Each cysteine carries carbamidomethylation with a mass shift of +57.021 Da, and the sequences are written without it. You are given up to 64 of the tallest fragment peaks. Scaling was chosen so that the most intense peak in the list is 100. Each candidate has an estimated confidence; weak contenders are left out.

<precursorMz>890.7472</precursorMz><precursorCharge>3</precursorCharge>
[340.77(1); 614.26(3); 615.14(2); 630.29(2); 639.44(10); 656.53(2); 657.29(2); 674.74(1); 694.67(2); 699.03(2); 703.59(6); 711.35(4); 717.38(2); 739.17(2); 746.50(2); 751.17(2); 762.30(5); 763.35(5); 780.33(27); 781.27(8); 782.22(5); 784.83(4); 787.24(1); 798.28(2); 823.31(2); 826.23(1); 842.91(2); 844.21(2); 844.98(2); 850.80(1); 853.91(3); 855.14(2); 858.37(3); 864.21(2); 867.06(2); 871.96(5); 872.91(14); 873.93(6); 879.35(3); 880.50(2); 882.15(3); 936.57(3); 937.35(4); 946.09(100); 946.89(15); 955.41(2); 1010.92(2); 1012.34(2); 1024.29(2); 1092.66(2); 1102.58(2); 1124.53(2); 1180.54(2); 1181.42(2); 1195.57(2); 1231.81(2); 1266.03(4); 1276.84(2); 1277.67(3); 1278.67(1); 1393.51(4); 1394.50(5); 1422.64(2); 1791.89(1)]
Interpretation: M[Oxidation]YQGGAGVPPGAYGAPEDGPAPGAGGAGPK
Chance of being right: 90%
Modifications: oxidation on M1
Error: +0.7 ppm
Share of listed intensity explained: 58%
Source protein: Heat shock protein 70 (KP509_17G068300, A0A8T2SX32)
Protein positions: 614-643
Species: Ceratopteris richardii
Precursor neutral mass: 2669.220 Da
Ions assigned:
[340.77(1) unknown; 614.26(3) y8; 615.14(2) unknown; 630.29(2) unknown; 639.44(10) y15^2; 656.53(2) unknown; 657.29(2) unknown; 674.74(1) unknown; 694.67(2) unknown; 699.03(2) unknown; 703.59(6) y17^2; 711.35(4) y9; 717.38(2) unknown; 739.17(2) unknown; 746.50(2) unknown; 751.17(2) unknown; 762.30(5) b8-H2O; 763.35(5) b8-NH3; 780.33(27) b8; 781.27(8) b8 isotope; 782.22(5) unknown; 784.83(4) y18^2; 787.24(1) unknown; 798.28(2) unknown; 823.31(2) unknown; 826.23(1) unknown; 842.91(2) unknown; 844.21(2) unknown; 844.98(2) unknown; 850.80(1) unknown; 853.91(3) unknown; 855.14(2) unknown; 858.37(3) unknown; 864.21(2) unknown; 867.06(2) unknown; 871.96(5) unknown; 872.91(14) unknown; 873.93(6) unknown; 879.35(3) y11; 880.50(2) y11 isotope; 882.15(3) unknown; 936.57(3) unknown; 937.35(4) unknown; 946.09(100) y22^2; 946.89(15) unknown; 955.41(2) unknown; 1010.92(2) unknown; 1012.34(2) unknown; 1024.29(2) y24^2; 1092.66(2) unknown; 1102.58(2) unknown; 1124.53(2) unknown; 1180.54(2) unknown; 1181.42(2) unknown; 1195.57(2) unknown; 1231.81(2) unknown; 1266.03(4) unknown; 1276.84(2) unknown; 1277.67(3) y15; 1278.67(1) y15 isotope; 1393.51(4) b15; 1394.50(5) unknown; 1422.64(2) unknown; 1791.89(1) unknown]

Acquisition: The sample was taken from Ceratopteris richardii. Experimental condition: run type: fraction series; material: frond extract; extract: native extract, size exclusion chromatography. Protein digestion was performed with trypsin. Mass spectrometer: Orbitrap Fusion. Fragment masses are of low resolution, good to about 0.5 m/z.